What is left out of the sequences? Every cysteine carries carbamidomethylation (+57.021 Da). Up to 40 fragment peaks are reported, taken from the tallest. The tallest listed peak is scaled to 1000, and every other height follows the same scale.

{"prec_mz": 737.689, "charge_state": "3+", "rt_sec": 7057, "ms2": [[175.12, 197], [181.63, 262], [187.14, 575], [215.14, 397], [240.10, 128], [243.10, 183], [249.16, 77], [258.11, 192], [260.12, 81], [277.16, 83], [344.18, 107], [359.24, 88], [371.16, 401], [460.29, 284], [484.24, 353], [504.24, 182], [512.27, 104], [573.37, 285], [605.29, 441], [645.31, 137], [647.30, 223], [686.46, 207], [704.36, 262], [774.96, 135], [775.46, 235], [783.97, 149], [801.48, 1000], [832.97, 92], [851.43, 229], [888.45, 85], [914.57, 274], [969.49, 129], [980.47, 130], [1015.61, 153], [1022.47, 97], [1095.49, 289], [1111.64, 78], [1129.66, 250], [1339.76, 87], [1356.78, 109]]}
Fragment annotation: y4 504.24, y5 +T 605.29, y6 +V 704.36, y7 +F 851.43, y8 +E 980.47, y9 +D 1095.49, b2 +[Acetyl]-AE 243.10, b3 +Q 371.16, b4 +L 484.24, b5 +Y 647.30
Top hit: [Acetyl]-AEQLYLENIDEFVTDQNK
Assignment confidence: firm, 99%
Elemental formula: C97H147N23O36; Calculated monoisotopic mass: 2210.0379 Da; Intensity explained: 31%; Backbone bonds with an ion: 10 of 17; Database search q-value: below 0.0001; Precursor neutral mass: 2210.045 Da; Order taken from the database: A1-E2, L6-I9, D15-K18
Probable second peptide in the scan: TLESVDPLGGLNTIDILTAIR (3+), giving y1 175.12, b2 215.14, b3 344.18, y3 359.24, y4 460.29, y5 573.37, b6 645.31, y6 686.46, y7 801.48, y8 914.57, b10 969.49, y9 1015.61, y10 1129.66, y13 1356.78

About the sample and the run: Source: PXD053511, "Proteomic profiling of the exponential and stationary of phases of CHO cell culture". Species: Cricetulus griseus. Sample details: strain: CHO-K1GS (non-antibody producing); material: cell pellet; medium: CD FortiCHO with 4 mM L-glutamine; treatment: cycloheximide before harvest; dose: 100 µg/ml for 5 min; time: 96 h (exponential phase). Protease used: trypsin. Setup: Orbitrap Eclipse, HCD.